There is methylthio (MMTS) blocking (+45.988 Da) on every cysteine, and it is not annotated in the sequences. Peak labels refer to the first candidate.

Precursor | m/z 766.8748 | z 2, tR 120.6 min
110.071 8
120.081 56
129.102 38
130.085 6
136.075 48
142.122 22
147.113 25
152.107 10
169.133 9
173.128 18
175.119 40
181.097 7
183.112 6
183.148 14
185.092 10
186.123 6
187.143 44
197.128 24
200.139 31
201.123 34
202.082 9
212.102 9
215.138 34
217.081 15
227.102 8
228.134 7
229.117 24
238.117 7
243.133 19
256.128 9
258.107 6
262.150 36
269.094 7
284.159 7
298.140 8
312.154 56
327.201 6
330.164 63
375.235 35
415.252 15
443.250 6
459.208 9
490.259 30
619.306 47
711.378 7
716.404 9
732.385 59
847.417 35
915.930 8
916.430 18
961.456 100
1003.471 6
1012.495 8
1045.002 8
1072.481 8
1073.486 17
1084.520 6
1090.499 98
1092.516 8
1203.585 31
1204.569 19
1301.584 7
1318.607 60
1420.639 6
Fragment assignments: 173.128 = internal IS-CO, 175.119 = y1, 183.112 = internal IS-H2O, 187.143 = a2, 197.128 = b2-H2O, 201.123 = internal IS, 215.138 = b2, 217.081 = internal TD, 229.117 = internal DL, 243.133 = internal LE, 262.150 = y2, 312.154 = b3-H2O, 330.164 = b3, 375.235 = y3, 415.252 = a4, 443.250 = b4, 459.208 = internal TDLE, 490.259 = y4, 619.306 = y5, 732.385 = y6, 847.417 = y7, 961.456 = y8, 1072.481 = y9-H2O, 1073.486 = y9-NH3, 1090.499 = y9, 1203.585 = y10, 1301.584 = y11-NH3, 1318.607 = y11
Match: LTDLENDIEDISR
Estimated confidence: 99%
Modifications: none
Chemical formula: C63H105N17O27
Theoretical neutral mass: 1531.7366 Da
Mass error: -1.0 ppm
Matched intensity: 67%
Backbone bonds with an ion: 11 of 12
Organism: Saccharomyces cerevisiae
Stretches of unproven order: L1-T2

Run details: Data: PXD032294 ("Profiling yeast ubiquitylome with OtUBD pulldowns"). Sample source (organism): Saccharomyces cerevisiae. Conditions of this sample: material: whole cell lysate, affinity pulldown eluate; medium: YPD; time: mid-exponential phase. Digestion enzyme: trypsin. Source instrument: Q Exactive.